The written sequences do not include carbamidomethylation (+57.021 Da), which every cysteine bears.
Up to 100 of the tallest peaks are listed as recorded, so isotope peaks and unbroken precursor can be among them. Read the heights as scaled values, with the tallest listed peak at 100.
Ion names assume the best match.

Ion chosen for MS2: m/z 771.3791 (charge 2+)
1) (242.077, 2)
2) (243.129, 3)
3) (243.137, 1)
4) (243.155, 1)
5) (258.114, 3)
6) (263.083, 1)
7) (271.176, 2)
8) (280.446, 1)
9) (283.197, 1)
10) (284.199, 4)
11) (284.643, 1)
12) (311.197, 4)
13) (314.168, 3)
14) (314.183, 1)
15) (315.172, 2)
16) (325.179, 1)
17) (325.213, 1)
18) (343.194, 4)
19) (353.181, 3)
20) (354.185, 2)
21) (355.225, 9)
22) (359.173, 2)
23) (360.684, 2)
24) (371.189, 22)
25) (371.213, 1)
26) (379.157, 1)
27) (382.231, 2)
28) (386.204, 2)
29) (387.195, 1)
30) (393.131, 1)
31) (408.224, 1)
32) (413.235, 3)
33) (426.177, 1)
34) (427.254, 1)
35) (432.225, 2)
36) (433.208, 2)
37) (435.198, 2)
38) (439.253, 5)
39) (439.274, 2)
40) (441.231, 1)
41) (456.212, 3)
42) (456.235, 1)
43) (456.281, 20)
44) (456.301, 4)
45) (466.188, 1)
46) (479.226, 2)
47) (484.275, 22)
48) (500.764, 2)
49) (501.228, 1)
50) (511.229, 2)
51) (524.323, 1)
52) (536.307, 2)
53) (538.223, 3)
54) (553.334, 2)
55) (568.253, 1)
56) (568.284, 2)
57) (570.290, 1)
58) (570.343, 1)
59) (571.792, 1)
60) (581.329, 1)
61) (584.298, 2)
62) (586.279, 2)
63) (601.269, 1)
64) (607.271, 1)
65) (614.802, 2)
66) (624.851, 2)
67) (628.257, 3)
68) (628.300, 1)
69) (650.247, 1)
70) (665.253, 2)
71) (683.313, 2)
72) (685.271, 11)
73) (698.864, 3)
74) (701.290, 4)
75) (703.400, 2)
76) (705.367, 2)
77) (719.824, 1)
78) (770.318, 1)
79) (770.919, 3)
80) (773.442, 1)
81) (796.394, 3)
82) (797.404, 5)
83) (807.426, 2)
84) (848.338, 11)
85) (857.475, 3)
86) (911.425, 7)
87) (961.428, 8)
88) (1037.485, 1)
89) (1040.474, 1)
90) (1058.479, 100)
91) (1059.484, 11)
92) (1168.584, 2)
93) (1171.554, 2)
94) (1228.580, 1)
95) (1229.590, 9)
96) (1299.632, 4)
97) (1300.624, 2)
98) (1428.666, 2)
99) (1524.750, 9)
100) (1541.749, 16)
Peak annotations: 263.083 y2 +DE, 628.257 y5 +HDL, 685.271 y6 +G, 848.338 y7 +Y, 961.428 y8 +L, 1058.479 y9 +P, 1171.554 y10 +L, 586.279 y10^2+, 1228.580 y11 +G, 614.802 y11^2+, 1299.632 y12 +A, 1428.666 y13 +E, 243.137 b2 +LE, 314.168 b3 +A, 371.189 b4 +G, 484.275 b5 +L, 581.329 b6 +P, 857.475 b8 +LY, 1040.474 y9-H2O, 353.181 b4-H2O, 456.281 a5, 553.334 a6, 1541.749 precursor, 568.284 internal-PLYGH, 683.313 internal-PLYGHD, 354.185 b4-H2O isotope, 1059.484 y9 isotope
Suggested sequence: LEAGLPLYGHDLDE, probability 99%
PTMs: none
Elemental formula: C69H104N16O24
Calculated monoisotopic mass: 1540.7409 Da
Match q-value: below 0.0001
Species: Caulobacter vibrioides
Observed mass: 1540.744 Da
Residues whose order the peaks leave open: H10-L12, D13-E14

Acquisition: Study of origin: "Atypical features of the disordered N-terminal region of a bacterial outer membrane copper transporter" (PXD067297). The sample was prepared from Caulobacter vibrioides NA1000. Experimental condition: strain: NA1000; medium: PYE. The sample was digested using trypsin. Mass spectrometer used: timsTOF Pro.